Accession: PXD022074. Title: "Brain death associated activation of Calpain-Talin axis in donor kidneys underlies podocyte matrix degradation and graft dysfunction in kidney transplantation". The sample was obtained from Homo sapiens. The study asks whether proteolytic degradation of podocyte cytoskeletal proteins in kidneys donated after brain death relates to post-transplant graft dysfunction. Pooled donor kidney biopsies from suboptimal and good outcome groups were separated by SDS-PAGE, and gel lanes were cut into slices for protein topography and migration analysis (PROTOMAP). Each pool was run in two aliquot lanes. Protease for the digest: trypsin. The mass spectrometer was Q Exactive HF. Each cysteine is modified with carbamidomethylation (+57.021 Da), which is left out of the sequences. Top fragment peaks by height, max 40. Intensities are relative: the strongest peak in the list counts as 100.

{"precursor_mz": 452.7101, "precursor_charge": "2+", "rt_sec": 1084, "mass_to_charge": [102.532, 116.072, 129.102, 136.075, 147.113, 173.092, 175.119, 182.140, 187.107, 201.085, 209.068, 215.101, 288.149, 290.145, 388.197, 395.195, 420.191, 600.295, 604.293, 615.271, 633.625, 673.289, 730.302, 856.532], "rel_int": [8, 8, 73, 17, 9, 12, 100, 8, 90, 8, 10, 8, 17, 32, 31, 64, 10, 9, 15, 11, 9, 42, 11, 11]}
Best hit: DVDREDR, 0.95
Modifications: none
Elemental formula: C34H57N13O16
Monoisotopic mass: 903.4046 Da
Precursor error: +1.1 ppm
Intensity explained: 61%
Cleavages seen: 5 of 6
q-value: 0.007
Protein match: Eukaryotic translation initiation factor 3 subunit A (EIF3A, Q14152)
Order taken from the database: R4-E5
Explained peaks:
y1	175.119
a2	187.107
b2	215.101
y4 2+	288.149
y2	290.145
y6 2+	395.195
b5	615.271
y5-NH3	673.289
b6	730.302